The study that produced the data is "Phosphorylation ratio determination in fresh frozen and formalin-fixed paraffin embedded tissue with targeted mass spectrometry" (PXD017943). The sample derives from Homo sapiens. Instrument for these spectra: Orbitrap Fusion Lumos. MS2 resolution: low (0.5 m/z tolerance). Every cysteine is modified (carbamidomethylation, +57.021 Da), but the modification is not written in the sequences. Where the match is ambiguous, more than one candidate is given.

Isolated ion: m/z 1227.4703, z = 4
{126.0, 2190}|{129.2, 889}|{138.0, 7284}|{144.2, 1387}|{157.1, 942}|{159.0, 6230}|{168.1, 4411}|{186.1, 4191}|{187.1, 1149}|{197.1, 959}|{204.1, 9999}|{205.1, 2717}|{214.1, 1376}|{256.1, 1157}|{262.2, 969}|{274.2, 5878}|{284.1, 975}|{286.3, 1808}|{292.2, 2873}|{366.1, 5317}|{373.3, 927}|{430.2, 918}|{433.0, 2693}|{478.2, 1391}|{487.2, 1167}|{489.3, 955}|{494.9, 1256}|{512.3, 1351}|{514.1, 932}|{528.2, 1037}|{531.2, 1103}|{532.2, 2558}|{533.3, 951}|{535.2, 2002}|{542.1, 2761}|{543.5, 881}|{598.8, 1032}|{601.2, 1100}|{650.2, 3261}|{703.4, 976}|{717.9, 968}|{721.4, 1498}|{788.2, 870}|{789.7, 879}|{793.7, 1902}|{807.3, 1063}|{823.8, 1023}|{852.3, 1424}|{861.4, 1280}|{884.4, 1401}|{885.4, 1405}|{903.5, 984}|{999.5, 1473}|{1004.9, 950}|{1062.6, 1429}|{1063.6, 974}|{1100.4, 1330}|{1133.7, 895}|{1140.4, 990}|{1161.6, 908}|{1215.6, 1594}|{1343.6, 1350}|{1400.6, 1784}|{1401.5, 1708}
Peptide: unassigned
Observed mass: 4905.852 Da